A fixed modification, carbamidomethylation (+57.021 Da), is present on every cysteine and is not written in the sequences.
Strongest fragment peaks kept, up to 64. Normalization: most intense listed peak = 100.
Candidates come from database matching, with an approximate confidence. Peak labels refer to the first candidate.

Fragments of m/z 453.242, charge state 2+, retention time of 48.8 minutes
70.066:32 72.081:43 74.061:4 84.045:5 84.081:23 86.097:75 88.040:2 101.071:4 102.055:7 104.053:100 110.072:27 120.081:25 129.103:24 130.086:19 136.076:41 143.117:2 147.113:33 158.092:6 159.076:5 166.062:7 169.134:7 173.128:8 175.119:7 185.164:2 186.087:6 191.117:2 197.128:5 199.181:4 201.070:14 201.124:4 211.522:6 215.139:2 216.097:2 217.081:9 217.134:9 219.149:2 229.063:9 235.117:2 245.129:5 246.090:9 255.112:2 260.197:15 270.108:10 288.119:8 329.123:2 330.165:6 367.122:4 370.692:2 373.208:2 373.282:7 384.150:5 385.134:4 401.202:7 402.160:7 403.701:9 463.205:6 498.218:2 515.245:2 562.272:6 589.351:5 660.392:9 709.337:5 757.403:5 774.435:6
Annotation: y1 at 147.11, y2 at 260.20, y3 at 373.28, y5 at 589.35, y6 at 660.39, y7 at 774.44, b2 at 246.09, y1-H2O at 129.10, y1-NH3 at 130.09, y7-NH3 at 757.40, b2-NH3 at 229.06, ASE-H2O internal at 270.11, ASE internal at 288.12, SEI internal at 330.17, ASEI internal at 401.20, NASE internal at 402.16, immonium E-H2O at 84.05, immonium K-NH3 at 84.08, immonium L/I at 86.10, immonium E at 102.06, immonium M at 104.05
Proposed sequence: MNASEIIK (confidence 0.99)
Modifications: none; Formula: C38H68N10O13S; Bond coverage: 6 of 7; Neutral mass: 904.469 Da; Residues whose order the peaks leave open: S4-E5

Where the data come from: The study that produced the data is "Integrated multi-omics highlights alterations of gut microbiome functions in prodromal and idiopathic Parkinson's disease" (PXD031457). Experimental condition: organism: human gut metagenome; material: feces. Digestion of the proteins employed trypsin. The mass spectrometer used for acquisition was Q Exactive HF.